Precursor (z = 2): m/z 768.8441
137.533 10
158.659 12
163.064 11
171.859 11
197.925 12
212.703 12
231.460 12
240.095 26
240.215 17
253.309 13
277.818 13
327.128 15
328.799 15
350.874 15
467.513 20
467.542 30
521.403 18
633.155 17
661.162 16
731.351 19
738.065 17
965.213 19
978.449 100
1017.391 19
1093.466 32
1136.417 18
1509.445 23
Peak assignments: y8 (978.45); y9 +D (1093.47); b2-H2O (240.10); b3-H2O (327.13)
Ranking:
#1 EQSVDPDYNLNDK | 0.60
Observed mass: 1535.674 Da

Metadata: Taxonomy: Arabidopsis thaliana. The proteins underwent trypsin digestion. Measurements were performed with Q Exactive as the instrument. Peaks come from MaxQuant's processed lists, in which most multiply charged fragments are given as 1+.